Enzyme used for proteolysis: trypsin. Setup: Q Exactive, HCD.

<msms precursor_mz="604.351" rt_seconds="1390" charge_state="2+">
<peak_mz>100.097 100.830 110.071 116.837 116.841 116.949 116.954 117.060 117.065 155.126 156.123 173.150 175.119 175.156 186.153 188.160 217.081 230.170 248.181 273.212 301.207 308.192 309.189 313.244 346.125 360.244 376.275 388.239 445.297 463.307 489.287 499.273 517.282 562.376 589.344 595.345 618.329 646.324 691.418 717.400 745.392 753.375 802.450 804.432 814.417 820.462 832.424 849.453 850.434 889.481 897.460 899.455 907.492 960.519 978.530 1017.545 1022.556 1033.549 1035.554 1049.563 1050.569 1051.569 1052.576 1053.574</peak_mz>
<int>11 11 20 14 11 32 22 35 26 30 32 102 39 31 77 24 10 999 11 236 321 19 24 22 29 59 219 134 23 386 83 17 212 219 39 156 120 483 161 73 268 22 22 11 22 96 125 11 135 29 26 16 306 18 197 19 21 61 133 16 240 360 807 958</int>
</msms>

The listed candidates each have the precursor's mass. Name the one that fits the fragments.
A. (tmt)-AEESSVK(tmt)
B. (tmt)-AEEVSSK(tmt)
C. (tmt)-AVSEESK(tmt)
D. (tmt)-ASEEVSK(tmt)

Which one? D, (tmt)-ASEEVSK(tmt). Number of matched b and y ions: 6 for A, 6 for B, 6 for C and 12 for D.

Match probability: 99%
Matched peaks:
230.170,intact tag
646.324,b4
463.307,y2
301.207,b1
907.492,y6
745.392,b5
273.212,a1
562.376,y3
376.275,y1
517.282,b3
691.418,y4
595.345,prec-H2O^2+
388.239,b2
832.424,b6
618.329,a4
820.462,y5
489.287,a3
717.400,a5
360.244,a2
889.481,y6-H2O
346.125,internal SEE
445.297,y2-H2O
802.450,y5-H2O
814.417,b6-H2O
499.273,b3-H2O
804.432,a6
217.081,internal SE